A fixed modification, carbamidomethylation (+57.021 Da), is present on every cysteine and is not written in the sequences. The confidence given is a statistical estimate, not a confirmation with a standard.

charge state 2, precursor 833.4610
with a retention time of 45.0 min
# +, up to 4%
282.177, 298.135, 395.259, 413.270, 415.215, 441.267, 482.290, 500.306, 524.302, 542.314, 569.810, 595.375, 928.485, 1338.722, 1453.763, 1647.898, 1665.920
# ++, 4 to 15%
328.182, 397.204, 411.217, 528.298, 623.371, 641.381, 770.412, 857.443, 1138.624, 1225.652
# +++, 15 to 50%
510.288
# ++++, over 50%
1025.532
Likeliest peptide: VLDISIPASPEQIQR - 99%
Mods: none
Formula: C73H124N20O24
Calculated monoisotopic mass: 1664.9097 Da
Stretches of unproven order: V1-L2, P10-R15
Marked peaks:
b(3)	328.18
a(4)	413.27
b(4)	441.27
a(5)	500.31
b(5)-H2O	510.29
b(5)	528.30
y(10)++	569.81
b(6)-H2O	623.37
b(6)	641.38
y(6)	770.41
y(7)	857.44
y(8)	928.49
y(9)	1025.53
y(10)	1138.62
y(11)	1225.65
y(12)	1338.72
y(13)	1453.76

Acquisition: Organism of origin: Mus musculus. Sample details: strain: C57BL/6; material: lung; extract: extracellular matrix. The protein sample was treated with trypsin for digestion. Data were collected on Q Exactive HF.